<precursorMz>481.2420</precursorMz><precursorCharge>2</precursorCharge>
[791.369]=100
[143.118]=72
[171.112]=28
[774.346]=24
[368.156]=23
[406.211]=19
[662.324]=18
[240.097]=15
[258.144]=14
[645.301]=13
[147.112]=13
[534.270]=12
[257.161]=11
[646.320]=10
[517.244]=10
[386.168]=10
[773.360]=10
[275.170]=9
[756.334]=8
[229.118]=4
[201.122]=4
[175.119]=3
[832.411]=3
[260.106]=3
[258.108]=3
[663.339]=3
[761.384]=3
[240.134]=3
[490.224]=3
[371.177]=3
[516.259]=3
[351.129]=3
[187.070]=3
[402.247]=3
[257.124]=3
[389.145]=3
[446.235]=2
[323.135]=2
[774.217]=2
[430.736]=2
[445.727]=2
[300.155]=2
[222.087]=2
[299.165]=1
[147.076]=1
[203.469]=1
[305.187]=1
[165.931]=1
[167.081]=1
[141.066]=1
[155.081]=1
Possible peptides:
#1 AVEQQMQK (99%)
Modified residues: none; Elemental formula: C39H68N12O14S; Monoisotopic mass: 960.4699 Da; Matched intensity: 86%; Cleavages seen: 7 of 7; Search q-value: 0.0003; Protein match: Calcium homeostasis endoplasmic reticulum protein (CHERP, Q8IWX8); Residues: 138-145; Species: Homo sapiens; Neutral mass: 960.469 Da; Cleavage: one end was not made by the enzyme
What each peak is: y1 = 147.112; y2 = 275.170; y3 = 406.211; y4 = 534.270; y5 = 662.324; y6 = 791.369; y7++ = 445.727; b2 = 171.112; b3 = 300.155; y2-H2O = 257.161; y2-NH3 = 258.144; y4-H2O = 516.259; y4-NH3 = 517.244; y5-NH3 = 645.301; y6-H2O = 773.360; y6-NH3 = 774.346; a2 = 143.118; int(VE-CO) = 201.122; int(VE) = 229.118; int(EQ-H2O) = 240.097; int(QQ) = 257.124; int(EQ) = 258.108; int(QM) = 260.106; int(EQQ-H2O) = 368.156; int(EQQ) = 386.168

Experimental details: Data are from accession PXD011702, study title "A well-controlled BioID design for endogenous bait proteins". Organism(s): Homo sapiens. Experimental condition: strain: HCT116; material: cells; treatment: doxorubicin and biotin; dose: doxorubicin 1 µM; biotin 50 µM; time: 24 h; medium: McCoy's 5A with dialyzed FBS; extract: streptavidin enrichment of biotinylated proteins. Proteins were subjected to digestion with trypsin. The mass spectrometer was Q Exactive. Note that fragments of known charge are reported as if singly charged.